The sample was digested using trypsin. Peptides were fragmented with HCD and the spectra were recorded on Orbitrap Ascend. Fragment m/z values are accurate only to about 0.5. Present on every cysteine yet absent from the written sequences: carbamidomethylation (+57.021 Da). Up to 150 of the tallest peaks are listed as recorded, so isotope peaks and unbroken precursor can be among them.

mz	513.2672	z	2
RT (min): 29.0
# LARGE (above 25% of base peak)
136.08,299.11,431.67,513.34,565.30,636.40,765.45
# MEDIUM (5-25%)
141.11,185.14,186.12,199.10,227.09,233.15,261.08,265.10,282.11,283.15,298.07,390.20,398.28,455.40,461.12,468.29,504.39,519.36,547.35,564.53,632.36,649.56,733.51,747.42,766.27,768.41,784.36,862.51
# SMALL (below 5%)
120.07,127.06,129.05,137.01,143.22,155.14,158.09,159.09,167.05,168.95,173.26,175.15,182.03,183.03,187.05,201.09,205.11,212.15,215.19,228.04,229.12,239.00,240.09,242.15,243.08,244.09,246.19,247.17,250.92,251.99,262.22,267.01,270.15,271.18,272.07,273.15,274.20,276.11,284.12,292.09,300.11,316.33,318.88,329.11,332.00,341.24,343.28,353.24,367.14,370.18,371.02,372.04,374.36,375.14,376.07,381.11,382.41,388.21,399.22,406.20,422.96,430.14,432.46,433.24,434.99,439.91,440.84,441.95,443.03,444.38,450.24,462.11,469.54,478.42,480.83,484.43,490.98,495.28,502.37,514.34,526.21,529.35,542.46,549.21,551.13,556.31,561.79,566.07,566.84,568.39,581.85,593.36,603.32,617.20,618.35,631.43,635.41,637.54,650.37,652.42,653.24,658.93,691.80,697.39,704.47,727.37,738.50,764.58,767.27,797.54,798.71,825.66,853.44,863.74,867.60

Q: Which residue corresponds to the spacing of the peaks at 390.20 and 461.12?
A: The difference is 70.92, which corresponds to alanine (A), residue mass 71.04.

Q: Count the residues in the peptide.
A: Its length is 9 residues.

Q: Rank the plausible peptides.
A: YPEAPPSVR(+10)
Estimated confidence: 0.99

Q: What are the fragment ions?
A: 185.14 [y1], 233.15 [a2], 243.08 [b2-H2O], 261.08 [b2], 283.15 [y5++], 390.20 [b3], 431.67 [y8++], 450.24 [y4-H2O], 461.12 [b4], 462.11 [b4 isotope], 468.29 [y4], 504.39 [prec-H2O++], 547.35 [y5-H2O], 565.30 [y5], 618.35 [y6-H2O], 636.40 [y6], 637.54 [y6 isotope], 747.42 [y7-H2O], 765.45 [y7], 766.27 [y7 isotope], 862.51 [y8]

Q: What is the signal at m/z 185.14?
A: The peak at m/z 185.14 is assigned to y1, which represents the last residue (R), charge 1+.

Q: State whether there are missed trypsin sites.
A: None were missed.

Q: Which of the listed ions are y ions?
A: y1, y4, y5, y6, y7 and y8.